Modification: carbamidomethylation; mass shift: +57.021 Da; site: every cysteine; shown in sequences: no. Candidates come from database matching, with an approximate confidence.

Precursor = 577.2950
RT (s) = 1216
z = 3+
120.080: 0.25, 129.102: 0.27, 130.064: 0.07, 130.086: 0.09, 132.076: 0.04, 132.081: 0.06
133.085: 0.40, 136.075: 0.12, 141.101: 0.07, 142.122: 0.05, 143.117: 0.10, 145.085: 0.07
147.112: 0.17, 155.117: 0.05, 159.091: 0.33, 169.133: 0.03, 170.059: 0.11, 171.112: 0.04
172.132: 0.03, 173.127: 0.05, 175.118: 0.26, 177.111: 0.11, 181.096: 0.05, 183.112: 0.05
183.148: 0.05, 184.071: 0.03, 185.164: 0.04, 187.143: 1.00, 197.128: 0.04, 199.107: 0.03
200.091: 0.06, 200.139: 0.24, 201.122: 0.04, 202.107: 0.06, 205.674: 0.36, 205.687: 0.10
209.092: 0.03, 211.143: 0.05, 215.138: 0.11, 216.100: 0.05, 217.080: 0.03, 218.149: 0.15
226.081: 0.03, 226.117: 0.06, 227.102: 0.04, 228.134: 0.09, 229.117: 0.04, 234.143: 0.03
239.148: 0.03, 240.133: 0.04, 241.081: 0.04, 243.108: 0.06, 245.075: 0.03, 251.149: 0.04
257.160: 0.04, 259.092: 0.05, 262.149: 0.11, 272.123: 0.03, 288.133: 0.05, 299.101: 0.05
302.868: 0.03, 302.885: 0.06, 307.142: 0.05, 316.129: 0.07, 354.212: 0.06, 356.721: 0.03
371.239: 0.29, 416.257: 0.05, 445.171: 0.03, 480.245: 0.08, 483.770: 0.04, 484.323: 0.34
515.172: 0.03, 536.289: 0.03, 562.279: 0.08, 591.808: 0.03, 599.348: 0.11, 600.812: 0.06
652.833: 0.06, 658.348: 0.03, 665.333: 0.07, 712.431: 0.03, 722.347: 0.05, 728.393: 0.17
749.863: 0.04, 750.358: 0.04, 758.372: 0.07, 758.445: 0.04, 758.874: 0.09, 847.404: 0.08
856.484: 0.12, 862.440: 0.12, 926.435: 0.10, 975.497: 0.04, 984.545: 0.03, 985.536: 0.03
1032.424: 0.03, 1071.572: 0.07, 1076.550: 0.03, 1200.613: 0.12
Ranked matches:
#1 TLWEESQKEDIPVR (confidence 99%)
Precursor mass error: -2.9 ppm | Cleavages seen: 11 of 13 | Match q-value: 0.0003 | Observed mass: 1728.863 Da
Ion assignments: imm(W) 159.091, y1 175.118, a2 187.143, b2-H2O 197.128, b2 215.138, y2-NH3 257.160, y3-NH3 354.212, y3 371.239, internal-WEE 445.171, y8-H2O^2 483.770, y4 484.323, y9^2 536.289, y10-H2O^2 591.808, y5 599.348, y10^2 600.812, y11^2 665.333, y6 728.393, y12-NH3^2 749.863, y12-NH3^2 M+1 750.358, y12^2 758.372, y12^2 M+1 758.874, y7 856.484, y8 984.545, y9 1071.572, y10 1200.613

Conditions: Sample origin: Mus musculus. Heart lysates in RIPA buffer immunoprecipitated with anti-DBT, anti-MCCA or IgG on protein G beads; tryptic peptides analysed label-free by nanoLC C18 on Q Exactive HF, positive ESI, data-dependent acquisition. Sample details: treatment: anti-DBT antibody pull-down. Digested with trypsin. The peptide ions were fragmented by HCD.